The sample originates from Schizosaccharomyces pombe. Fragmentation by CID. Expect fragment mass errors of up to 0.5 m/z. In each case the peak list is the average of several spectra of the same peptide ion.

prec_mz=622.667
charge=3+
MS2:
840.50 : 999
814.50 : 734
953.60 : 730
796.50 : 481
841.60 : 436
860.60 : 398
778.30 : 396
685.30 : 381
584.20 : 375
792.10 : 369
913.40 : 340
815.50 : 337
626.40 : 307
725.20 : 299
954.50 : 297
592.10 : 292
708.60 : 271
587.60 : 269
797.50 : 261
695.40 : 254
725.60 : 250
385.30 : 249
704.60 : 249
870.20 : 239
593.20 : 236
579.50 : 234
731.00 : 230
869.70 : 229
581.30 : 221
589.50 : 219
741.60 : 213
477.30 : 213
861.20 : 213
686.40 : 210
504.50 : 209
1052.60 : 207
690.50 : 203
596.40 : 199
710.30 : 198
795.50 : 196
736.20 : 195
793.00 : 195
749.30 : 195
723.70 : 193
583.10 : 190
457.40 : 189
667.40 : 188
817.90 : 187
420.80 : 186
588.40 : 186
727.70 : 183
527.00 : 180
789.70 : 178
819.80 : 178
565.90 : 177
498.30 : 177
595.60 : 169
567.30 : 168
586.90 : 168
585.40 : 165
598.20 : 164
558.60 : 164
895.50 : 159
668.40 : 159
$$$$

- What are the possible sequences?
  RLDLQVDLVETYHHK
Confidence in the match: high, 99%

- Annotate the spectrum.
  {"b3": 385.30, "b7^2": 420.80, "y7^2": 457.40, "b8^2": 477.30, "b4": 498.30, "b9^2": 527.00, "y4": 584.20, "b5": 626.40, "y5-H2O": 667.40, "y5": 685.30, "y5 isotope": 686.40, "b12^2": 723.70, "b6": 725.60, "y12^2": 741.60, "b13^2": 792.10, "y6": 814.50, "y6 isotope": 815.50, "b7": 840.50, "b7 isotope": 841.60, "b14^2": 860.60, "y7": 913.40, "b8": 953.60, "b8 isotope": 954.50, "b9": 1052.60}

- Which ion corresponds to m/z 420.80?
  The ion b7^2 accounts for m/z 420.80: the first 7 residues (RLDLQVD), charge 2+.

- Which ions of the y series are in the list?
  y4, y5, y6, y7 and y12.

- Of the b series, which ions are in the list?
  b3, b4, b5, b6, b7, b8, b9, b12, b13 and b14.